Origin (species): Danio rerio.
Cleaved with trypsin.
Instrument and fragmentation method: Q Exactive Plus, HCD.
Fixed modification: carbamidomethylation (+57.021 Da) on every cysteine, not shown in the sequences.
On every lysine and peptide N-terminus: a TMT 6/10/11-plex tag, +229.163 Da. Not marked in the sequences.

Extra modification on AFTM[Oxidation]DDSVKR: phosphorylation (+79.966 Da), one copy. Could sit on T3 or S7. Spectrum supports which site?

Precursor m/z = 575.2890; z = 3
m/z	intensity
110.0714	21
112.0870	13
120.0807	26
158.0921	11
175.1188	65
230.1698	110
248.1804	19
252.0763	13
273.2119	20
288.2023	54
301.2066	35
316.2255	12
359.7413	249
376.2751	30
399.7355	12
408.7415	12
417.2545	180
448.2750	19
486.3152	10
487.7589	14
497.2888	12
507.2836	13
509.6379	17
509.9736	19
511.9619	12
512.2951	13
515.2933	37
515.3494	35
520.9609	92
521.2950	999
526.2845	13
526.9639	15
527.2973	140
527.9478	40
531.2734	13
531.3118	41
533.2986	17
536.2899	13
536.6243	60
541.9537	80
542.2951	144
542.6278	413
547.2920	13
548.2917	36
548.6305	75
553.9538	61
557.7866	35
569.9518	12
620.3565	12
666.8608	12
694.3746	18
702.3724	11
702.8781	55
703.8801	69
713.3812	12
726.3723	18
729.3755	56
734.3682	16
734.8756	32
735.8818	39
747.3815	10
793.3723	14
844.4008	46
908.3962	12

Site = T3; peptide = AFT[Phospho]M[Oxidation]DDSVKR. Evidence: y4²⁺ at 359.7413 and y5²⁺ at 417.2545. Fits T3. Does not fit S7.

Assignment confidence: 0.99
Ions assigned: R-NH3 immonium (112.09); F immonium (120.08); y1-NH3 (158.09); y1 (175.12); tag ion (230.17); a1 (273.21); b1 (301.21); y3²⁺ (316.23); y4²⁺ (359.74); y5-NH3²⁺ (408.74); y5²⁺ (417.25); b2 (448.28); y2-NH3 (515.35); b3-H3PO4 (531.31); parent-H3PO4³⁺ (542.63); parent-CH4SO³⁺ (553.95); b5-H3PO4 (793.37); b6-H3PO4 (908.40)